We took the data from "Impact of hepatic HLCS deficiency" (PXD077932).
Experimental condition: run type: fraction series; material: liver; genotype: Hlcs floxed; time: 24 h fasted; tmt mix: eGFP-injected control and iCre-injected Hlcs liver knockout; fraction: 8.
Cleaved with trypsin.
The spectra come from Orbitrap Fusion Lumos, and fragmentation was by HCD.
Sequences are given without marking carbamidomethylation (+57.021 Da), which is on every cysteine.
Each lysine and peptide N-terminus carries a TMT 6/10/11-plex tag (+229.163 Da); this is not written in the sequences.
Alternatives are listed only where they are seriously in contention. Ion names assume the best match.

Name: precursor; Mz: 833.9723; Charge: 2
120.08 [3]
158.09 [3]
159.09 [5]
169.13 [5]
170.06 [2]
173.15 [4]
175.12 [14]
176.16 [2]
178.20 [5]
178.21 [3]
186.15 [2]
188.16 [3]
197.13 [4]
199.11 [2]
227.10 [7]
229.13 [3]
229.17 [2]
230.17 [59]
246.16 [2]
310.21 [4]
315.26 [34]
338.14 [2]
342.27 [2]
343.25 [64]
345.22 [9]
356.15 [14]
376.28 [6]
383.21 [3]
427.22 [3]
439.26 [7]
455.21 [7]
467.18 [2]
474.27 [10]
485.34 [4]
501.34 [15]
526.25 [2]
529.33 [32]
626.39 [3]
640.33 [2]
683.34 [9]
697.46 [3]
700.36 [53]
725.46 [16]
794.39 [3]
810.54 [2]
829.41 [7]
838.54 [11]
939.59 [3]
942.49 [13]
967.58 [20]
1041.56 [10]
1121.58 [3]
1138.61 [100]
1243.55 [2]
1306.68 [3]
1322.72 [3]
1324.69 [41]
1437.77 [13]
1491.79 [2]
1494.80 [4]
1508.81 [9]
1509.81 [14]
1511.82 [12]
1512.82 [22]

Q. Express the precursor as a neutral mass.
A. In daltons, 1665.930, from (m/z − 1.00728) × 2.

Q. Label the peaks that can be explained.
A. 175.12 (y1 +R); 246.16 (y2 +A); 345.22 (y3 +V); 474.27 (y4 +E); 700.36 (y6 +PE); 829.41 (y7 +E); 942.49 (y8 +L); 1041.56 (y9 +V); 1138.61 (y10 +P); 1324.69 (y11 +W); 343.25 (b1 +L); 529.33 (b2 +W); 626.39 (b3 +P); 725.46 (b4 +V); 838.54 (b5 +L); 967.58 (b6 +E); 1322.72 (b9 +PEE); 158.09 (y1-17); 229.13 (y2-17); 683.34 (y6-17); 1121.58 (y10-17); 1306.68 (y11-18); 315.26 (a1); 501.34 (a2); 697.46 (a4); 810.54 (a5); 939.59 (a6); 169.13 (int. PV-28); 197.13 (int. PV); 199.11 (int. EP-28); 227.10 (int. EP); 310.21 (int. PVL); 338.14 (int. EPE-18); 356.15 (int. EPE); 383.21 (int. WPV); 439.26 (int. PVLE); 455.21 (int. PEEV); 526.25 (int. PEEVA); 159.09 (W immonium); 230.17 (tag ion)

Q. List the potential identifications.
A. LWPVLEPEEVAR (prob. 99%)